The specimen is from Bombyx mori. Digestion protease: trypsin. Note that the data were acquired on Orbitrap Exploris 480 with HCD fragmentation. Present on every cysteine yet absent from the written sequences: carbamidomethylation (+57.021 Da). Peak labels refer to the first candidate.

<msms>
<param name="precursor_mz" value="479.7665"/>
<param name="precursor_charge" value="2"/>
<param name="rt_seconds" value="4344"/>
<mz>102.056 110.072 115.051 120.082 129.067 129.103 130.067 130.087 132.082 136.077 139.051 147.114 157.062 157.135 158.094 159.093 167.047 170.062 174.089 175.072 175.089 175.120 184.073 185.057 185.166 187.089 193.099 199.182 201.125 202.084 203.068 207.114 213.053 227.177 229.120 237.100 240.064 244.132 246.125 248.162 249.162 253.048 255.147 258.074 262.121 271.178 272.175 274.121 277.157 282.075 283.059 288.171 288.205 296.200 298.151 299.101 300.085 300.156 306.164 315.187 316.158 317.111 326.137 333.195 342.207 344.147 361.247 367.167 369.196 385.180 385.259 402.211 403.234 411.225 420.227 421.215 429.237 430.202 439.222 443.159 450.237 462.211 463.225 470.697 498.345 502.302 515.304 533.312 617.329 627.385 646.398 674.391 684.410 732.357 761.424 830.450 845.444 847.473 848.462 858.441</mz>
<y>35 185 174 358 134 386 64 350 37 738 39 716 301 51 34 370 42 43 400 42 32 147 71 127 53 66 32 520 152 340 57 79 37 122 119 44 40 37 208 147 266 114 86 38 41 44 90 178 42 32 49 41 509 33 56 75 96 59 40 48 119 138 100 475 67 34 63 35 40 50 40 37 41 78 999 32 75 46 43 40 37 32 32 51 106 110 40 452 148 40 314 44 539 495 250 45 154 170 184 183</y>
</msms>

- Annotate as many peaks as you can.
  175.120 [y1]; 288.205 [y2]; 403.234 [y3]; 502.302 [y4]; 617.329 [y5]; 732.357 [y6]; 845.444 [y7]; 227.177 [b2]; 342.207 [b3]; 158.094 [y1-NH3]; 271.178 [y2-NH3]; 439.222 [b4-H2O]; 199.182 [a2]

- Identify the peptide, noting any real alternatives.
  1. LLN[Deamidated]DVDLR | 0.99

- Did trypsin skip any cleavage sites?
  Count: 0.

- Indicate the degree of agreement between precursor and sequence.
  Compared with the calculated m/z (479.7638), the error amounts to +5.6 ppm.

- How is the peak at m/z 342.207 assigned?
  m/z 342.207 represents b3, namely the first 3 residues (LLN), charge 1+.